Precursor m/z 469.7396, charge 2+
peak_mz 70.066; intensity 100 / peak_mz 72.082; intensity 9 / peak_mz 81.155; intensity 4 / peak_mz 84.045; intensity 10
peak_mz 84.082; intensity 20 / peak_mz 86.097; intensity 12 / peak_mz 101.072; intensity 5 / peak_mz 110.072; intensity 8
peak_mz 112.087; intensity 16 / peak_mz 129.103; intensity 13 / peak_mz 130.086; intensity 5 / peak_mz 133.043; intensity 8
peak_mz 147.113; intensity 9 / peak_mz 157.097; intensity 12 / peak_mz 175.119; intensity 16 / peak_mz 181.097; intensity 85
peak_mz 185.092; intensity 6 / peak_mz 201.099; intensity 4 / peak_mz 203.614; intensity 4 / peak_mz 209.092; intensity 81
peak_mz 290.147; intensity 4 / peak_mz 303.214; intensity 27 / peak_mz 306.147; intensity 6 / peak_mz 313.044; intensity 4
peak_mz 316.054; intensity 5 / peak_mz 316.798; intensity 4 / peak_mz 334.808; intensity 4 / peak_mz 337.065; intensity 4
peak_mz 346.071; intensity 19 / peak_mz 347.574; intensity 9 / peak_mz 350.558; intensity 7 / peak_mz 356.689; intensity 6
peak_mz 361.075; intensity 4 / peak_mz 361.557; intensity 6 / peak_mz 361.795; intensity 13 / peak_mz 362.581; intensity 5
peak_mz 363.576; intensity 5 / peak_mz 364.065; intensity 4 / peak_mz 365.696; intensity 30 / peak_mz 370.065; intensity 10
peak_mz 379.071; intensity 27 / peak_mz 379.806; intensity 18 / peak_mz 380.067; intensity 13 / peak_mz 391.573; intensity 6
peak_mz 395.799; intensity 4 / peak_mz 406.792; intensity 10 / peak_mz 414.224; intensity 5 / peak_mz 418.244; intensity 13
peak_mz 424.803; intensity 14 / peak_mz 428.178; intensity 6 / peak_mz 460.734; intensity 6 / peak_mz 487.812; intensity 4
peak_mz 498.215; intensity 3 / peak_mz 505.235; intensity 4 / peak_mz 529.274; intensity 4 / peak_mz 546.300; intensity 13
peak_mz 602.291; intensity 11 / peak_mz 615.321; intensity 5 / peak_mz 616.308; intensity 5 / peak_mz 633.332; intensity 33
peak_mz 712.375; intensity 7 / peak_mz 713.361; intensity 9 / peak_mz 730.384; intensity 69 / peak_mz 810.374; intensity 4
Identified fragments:
147.113: y1 +K
303.214: y2 +R
418.244: y3 +D
546.300: y4 +Q
633.332: y5 +S
730.384: y6 +P
365.696: y6++
414.224: y7++ +P
209.092: b2 +[Gln->pyro-Glu]-QP
306.147: b3 +P
129.103: y1-H2O
130.086: y1-NH3
529.274: y4-NH3
615.321: y5-H2O
616.308: y5-NH3
712.375: y6-H2O
713.361: y6-NH3
356.689: y6-H2O++
84.045: a1
181.097: a2
460.734: parent-H2O++
157.097: int PS-CO
185.092: int PS
428.178: int PSQD
70.066: imm. P
84.082: imm. K-NH3
101.072: imm. Q
112.087: imm. R-NH3
First choice: [Gln->pyro-Glu]-QPPSQDRK [almost certain, 99%]
Molecular formula: C39H63N13O14
Theoretical neutral mass: 937.4617 Da
Precursor mass error: +3.1 ppm
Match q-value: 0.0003
Protein match: CUGBP Elav-like family member 4 (CELF4, Q9BZC1)
Residues: 146-153

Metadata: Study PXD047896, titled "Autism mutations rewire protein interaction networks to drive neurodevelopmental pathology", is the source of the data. This sample is of Homo sapiens origin. The peptides come from proteins digested with trypsin. Ion dissociation was performed by HCD.